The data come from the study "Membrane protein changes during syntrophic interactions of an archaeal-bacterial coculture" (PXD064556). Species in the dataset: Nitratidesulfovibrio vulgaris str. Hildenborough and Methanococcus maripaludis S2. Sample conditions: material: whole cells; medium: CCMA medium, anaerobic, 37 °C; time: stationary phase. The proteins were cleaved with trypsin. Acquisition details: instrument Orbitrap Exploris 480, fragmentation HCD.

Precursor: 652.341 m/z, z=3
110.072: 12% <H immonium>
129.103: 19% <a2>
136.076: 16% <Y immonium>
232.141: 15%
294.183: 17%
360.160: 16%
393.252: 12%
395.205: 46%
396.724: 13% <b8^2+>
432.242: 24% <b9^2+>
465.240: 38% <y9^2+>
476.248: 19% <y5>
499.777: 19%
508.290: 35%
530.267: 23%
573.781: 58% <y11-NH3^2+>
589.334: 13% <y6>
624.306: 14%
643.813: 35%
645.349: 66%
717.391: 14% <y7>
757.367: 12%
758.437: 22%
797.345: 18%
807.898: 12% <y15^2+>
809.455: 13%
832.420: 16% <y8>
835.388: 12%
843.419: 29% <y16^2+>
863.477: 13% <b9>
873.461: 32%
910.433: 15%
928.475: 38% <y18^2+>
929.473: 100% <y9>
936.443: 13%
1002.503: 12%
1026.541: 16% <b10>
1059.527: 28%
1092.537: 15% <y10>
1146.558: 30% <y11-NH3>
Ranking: {"VGLADKAHAYPDQLSGGQK": "99%"}
Modified residues: none; Backbone bonds with an ion: 10 of 18; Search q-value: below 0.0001; Protein: Glutamine ABC transporter, ATP-binding protein (DVU_0105, Q72FV8); Protein positions: 127-145; Organism: Nitratidesulfovibrio vulgaris; Measured neutral mass: 1954.001 Da; Stretches of unproven order: G2-L3, D5-H8, S15-K19
Likely interfering peptide: GTSGEDIHIYGR [z=2] - y2 232.141, y3 395.205, y4 508.290, y5 645.349, y6 758.437, b8 797.345, y7 873.461, b9 910.433, y8 1002.503, y9 1059.527